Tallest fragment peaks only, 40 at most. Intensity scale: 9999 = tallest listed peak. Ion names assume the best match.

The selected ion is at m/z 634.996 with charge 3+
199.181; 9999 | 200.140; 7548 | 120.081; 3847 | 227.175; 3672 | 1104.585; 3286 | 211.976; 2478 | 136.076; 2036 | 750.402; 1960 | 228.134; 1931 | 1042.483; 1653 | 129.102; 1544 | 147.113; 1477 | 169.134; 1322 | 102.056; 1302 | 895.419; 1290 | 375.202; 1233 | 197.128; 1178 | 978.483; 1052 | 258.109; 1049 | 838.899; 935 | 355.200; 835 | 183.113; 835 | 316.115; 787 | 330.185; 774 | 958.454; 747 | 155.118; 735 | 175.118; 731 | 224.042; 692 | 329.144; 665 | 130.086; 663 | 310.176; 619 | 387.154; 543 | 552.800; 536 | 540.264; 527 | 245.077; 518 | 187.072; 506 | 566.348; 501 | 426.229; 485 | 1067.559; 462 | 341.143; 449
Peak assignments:
147.11 → y1
310.18 → y2
540.26 → y4
750.40 → y6
1104.59 → y9
552.80 → y9^2
838.90 → y15^2
227.18 → b2
129.10 → y1-H2O
130.09 → y1-NH3
199.18 → a2
187.07 → DA internal
245.08 → ED internal
258.11 → DAA internal
316.12 → EDA internal
329.14 → DAAA internal
355.20 → PEK internal
387.15 → EDAA internal
102.06 → E immonium
136.08 → Y immonium
Plausible peptides:
1. LLEDAAADPEKPISE(+14.02)YK [0.40]
Measured neutral mass: 1901.966 Da

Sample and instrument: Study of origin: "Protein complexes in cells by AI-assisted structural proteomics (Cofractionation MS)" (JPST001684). The material is from Bacillus subtilis subsp. subtilis str. 168. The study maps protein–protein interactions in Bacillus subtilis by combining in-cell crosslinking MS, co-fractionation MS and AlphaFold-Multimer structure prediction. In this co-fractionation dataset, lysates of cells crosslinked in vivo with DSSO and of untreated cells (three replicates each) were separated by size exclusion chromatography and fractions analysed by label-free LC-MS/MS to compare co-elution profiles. Sample details: strain: 168. The protease here was trypsin. Measured on Q Exactive.